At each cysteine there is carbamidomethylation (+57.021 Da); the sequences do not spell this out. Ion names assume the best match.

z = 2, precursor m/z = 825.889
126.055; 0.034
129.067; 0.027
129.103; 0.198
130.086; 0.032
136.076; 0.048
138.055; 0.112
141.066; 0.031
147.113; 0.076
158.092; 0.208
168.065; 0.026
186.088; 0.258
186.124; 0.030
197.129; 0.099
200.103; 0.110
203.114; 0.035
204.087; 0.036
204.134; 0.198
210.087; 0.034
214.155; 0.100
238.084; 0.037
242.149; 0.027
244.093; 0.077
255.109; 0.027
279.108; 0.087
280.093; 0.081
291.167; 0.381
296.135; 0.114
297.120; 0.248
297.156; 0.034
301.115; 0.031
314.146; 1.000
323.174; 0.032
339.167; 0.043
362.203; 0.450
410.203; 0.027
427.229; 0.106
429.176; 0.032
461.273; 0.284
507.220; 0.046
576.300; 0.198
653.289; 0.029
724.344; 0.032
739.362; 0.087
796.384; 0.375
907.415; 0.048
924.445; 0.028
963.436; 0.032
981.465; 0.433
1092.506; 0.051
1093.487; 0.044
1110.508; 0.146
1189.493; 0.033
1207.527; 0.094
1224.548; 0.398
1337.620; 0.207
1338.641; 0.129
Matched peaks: 129.103 y1-H2O, 130.086 y1-NH3, 136.076 Y immonium, 147.113 y1, 158.092 a2, 186.088 b2, 186.124 y2-H2O, 200.103 internal AQ, 204.134 y2, 214.155 internal QI-CO, 242.149 internal QI, 244.093 internal NE, 291.167 y3, 296.135 b3-H2O, 297.120 b3-NH3, 301.115 internal NEG, 314.146 b3, 362.203 y4, 410.203 b4-NH3, 427.229 b4, 429.176 internal NEGQ, 461.273 y5, 576.300 y6, 653.289 b6-NH3, 724.344 y14-H2O++, 739.362 y7, 796.384 y8, 907.415 y9-NH3, 924.445 y9, 981.465 y10, 1092.506 y11-H2O, 1093.487 y11-NH3, 1110.508 y11, 1207.527 y12-NH3, 1224.548 y12
Peptide matches:
1. NAQINEGQGYDVASGK 99%
Modified residues: none
Molecular formula: C68H107N21O27
Calculated mass: 1649.7645 Da
Intensity explained: 83%
Stretches of unproven order: N1-A2

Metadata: The sample was taken from Dreissena polymorpha. The peptides result from digestion with trypsin. Spectra from Q Exactive HF.